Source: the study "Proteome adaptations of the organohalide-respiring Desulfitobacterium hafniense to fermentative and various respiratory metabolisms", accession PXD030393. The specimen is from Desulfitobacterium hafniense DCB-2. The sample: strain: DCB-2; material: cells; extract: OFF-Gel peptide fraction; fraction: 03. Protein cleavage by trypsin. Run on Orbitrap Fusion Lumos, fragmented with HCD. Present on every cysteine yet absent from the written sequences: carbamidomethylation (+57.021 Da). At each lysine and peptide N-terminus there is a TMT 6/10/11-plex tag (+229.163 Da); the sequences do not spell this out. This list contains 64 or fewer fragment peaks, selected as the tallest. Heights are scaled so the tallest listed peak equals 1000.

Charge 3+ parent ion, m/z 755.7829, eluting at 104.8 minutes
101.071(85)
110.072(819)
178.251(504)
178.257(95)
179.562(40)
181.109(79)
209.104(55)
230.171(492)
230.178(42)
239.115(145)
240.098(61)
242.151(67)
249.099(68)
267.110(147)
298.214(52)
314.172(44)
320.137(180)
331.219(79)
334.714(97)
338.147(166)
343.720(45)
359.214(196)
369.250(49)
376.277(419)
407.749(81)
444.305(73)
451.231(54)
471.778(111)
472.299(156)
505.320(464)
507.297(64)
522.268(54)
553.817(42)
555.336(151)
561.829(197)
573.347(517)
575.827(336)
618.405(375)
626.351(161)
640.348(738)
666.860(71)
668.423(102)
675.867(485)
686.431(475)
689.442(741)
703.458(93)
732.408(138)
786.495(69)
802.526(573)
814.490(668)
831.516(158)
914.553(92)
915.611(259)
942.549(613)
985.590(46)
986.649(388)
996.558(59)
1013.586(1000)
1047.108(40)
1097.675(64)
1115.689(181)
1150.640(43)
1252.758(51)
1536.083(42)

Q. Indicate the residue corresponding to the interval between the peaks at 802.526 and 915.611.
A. The observed gap, 113.085, agrees with the residue mass of leucine or isoleucine (L/I), 113.084.

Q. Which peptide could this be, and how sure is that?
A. ELTLQQAHEALLAIEK
Match confidence: very strong, 99%

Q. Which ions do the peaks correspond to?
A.
- 101.071: immonium Q
- 110.072: immonium H
- 181.109: int(AH-CO)
- 209.104: int(AH)
- 230.171: cleaved tag
- 239.115: int(HE-CO)
- 242.151: int(LQ)
- 249.099: int(HE-H2O)
- 267.110: int(HE)
- 298.214: int(ALL)
- 314.172: int(EAL)
- 320.137: int(AHE-H2O)
- 331.219: a1
- 338.147: int(AHE)
- 359.214: b1
- 369.250: int(ALLA)
- 376.277: y1
- 444.305: a2
- 451.231: int(HEAL)
- 472.299: b2
- 505.320: y2
- 555.336: b3-H2O
- 573.347: b3
- 575.827: b8 2+
- 618.405: y3
- 640.348: b9 2+
- 666.860: b10-H2O 2+
- 668.423: b4-H2O
- 675.867: b10 2+
- 686.431: b4
- 689.442: y4
- 732.408: b11 2+
- 786.495: a5
- 802.526: y5
- 814.490: b5
- 914.553: a6
- 915.611: y6
- 942.549: b6
- 985.590: a7
- 986.649: y7
- 996.558: b7-NH3
- 1013.586: b7
- 1097.675: y8-H2O
- 1115.689: y8
- 1150.640: b8
- 1252.758: y9

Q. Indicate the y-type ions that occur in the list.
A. y1, y2, y3, y4, y5, y6, y7, y8 and y9.

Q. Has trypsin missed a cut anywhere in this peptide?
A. Zero missed sites.

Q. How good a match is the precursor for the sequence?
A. Theoretical m/z = 755.7788, thus error = +5.4 ppm.